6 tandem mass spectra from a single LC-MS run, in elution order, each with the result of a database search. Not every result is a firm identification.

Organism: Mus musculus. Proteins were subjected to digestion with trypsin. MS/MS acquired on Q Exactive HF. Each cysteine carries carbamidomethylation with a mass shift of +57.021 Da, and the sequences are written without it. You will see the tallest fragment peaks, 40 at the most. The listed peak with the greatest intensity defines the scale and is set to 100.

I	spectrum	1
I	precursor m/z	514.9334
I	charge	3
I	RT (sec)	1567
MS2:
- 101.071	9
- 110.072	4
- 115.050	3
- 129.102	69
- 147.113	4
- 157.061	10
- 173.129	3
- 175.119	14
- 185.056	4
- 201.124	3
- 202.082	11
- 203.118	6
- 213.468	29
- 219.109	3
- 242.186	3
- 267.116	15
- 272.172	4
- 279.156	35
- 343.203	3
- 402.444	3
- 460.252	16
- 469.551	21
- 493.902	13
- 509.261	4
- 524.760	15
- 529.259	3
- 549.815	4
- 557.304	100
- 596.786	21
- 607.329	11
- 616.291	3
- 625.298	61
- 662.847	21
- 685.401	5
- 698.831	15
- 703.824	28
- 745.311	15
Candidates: unassigned
Neutral mass: 1541.778 Da

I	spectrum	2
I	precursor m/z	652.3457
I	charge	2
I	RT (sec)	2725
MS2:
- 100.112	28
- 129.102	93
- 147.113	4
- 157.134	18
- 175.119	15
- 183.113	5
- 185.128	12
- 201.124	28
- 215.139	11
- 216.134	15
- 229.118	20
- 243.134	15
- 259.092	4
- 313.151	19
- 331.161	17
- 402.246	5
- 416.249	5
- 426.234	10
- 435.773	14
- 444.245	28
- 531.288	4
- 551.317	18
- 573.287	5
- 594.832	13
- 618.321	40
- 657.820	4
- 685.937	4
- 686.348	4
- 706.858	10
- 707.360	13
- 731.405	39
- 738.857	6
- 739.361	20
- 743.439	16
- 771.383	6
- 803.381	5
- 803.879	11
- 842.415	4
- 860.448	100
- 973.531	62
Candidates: no reliable match
Neutral mass: 1302.677 Da

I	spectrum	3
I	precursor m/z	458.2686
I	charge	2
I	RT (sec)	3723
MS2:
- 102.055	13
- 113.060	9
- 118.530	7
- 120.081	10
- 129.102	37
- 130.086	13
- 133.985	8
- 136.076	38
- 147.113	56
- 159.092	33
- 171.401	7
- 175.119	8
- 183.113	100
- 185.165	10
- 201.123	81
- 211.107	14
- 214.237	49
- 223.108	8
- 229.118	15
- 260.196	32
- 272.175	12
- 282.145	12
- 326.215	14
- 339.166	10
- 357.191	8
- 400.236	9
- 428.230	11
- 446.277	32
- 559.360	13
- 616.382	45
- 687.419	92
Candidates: no reliable match
Neutral mass: 914.523 Da

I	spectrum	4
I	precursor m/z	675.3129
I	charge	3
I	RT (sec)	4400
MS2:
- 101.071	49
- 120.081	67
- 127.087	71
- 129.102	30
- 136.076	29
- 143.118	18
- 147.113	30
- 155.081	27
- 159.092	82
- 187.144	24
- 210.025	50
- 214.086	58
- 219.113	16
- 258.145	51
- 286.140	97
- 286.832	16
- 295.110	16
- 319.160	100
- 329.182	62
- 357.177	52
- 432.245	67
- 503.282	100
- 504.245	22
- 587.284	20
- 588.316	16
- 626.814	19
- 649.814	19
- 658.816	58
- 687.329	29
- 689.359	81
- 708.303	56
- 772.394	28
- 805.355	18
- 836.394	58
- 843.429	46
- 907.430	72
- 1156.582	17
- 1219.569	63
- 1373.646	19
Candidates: no confident match
Neutral mass: 2022.917 Da

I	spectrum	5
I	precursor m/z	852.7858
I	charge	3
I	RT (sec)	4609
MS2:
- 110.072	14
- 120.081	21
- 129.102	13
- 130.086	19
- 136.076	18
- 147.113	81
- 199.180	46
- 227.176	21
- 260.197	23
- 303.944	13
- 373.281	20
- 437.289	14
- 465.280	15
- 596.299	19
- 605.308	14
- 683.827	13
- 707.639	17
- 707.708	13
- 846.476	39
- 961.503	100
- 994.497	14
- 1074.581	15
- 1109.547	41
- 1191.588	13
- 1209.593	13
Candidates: not identified
Neutral mass: 2555.336 Da

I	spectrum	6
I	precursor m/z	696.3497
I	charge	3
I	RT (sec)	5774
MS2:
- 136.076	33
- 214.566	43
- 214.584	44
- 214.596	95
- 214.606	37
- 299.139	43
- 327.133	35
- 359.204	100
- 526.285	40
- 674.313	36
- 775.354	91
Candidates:
1. YYISFPTVLDITAEDPSR (prob. 60%)
Neutral mass: 2086.027 Da
What each peak is:
- immonium Y, 136.076
- a2, 299.139
- b2, 327.133
- y3, 359.204
- PTVLD internal, 526.285
- b5, 674.313
- y7, 775.354